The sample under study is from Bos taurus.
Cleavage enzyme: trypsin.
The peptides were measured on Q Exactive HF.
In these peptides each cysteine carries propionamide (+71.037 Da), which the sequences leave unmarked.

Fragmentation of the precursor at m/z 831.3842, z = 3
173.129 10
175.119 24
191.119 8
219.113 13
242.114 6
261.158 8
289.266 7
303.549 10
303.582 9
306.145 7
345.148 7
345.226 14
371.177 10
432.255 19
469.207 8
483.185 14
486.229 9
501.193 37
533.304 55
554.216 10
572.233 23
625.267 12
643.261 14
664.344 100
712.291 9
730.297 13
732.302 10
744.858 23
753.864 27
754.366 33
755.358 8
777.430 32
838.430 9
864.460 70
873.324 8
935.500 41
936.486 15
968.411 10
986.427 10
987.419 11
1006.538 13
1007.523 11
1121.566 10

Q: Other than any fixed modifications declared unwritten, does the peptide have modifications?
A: Modifications to report: none.

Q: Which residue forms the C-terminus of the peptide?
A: R (arginine).

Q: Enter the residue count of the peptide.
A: 24 amino acid residues.

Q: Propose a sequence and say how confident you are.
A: FASYCLTEPGSGSDAASLMTSAVR
Estimated confidence: secure
Lower-ranked matches: none

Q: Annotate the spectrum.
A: 664.344 (y6); 864.460 (y8); 533.304 (y5); 935.500 (y9); 501.193 (internal PGSGSD); 754.366 (y16 2+ iso1); 777.430 (y7); 753.864 (y16 2+); 175.119 (y1); 744.858 (y16-H2O 2+); 432.255 (y4); 345.226 (y3); 643.261 (b5); 1006.538 (y10); 219.113 (b2); 1121.566 (y11); 986.427 (b8); 968.411 (b8-H2O); 191.119 (a2); 469.207 (b4); 306.145 (b3); 242.114 (internal PGS)

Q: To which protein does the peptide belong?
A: Isobutyryl-CoA dehydrogenase, mitochondrial (ACAD8, Q0NXR6), residues 156 to 179.

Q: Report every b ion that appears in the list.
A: b2, b3, b4, b5 and b8.

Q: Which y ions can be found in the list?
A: y1, y3, y4, y5, y6, y7, y8, y9, y10, y11 and y16.

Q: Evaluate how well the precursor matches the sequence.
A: The expected m/z is 831.3859, making the error -2.1 ppm.